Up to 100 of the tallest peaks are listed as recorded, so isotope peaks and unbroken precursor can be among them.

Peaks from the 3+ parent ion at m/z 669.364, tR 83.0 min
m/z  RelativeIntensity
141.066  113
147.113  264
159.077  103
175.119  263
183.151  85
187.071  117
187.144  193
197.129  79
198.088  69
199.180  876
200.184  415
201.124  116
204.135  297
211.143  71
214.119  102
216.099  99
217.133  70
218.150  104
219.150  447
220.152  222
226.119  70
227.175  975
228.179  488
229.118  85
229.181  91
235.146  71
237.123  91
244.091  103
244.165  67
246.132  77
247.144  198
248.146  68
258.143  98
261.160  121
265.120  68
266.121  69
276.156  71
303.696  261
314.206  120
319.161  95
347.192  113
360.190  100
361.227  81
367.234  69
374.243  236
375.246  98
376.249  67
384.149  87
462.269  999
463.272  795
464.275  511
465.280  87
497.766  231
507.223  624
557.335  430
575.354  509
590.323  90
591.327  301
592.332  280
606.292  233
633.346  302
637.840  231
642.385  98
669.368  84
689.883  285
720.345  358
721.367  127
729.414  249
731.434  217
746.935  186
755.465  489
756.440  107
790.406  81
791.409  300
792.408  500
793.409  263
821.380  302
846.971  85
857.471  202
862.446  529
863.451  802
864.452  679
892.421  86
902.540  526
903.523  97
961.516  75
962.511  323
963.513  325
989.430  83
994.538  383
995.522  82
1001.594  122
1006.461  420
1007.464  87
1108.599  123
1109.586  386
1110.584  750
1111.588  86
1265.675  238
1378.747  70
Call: ADQSLLISALHQTAPLAEK
Probability correct: 90%
Modified residues: none; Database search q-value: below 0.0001; Protein: 5'-nucleotidase C-terminal domain-containing protein (IGS65_002255, A0AAX1K3E7); Location: 678-696; Organism: Streptococcus mutans
Fragment assignments: y1 (147.11) | a2 (159.08) | b2 (187.07) | y2-H2O (258.14) | y2 (276.16) | y3 (347.19) | b4-H2O (384.15) | y9++ (497.77) | y5 (557.34) | y12++ (633.35) | p+++ (669.37) | b13++ (689.88) | y7 (729.41) | y8 (857.47) | y9 (994.54) | b10-NH3 (995.52) | y12 (1265.68) | b13 (1378.75)

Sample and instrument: Organism: Streptococcus mutans serotype C. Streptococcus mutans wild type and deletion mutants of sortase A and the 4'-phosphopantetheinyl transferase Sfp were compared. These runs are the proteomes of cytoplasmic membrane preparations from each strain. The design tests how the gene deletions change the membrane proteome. Recorded for this sample: material: cytoplasmic membrane; medium: Terleckyj defined medium; genotype: srtA deletion. For digestion, trypsin was used. Data were collected on Q Exactive HF.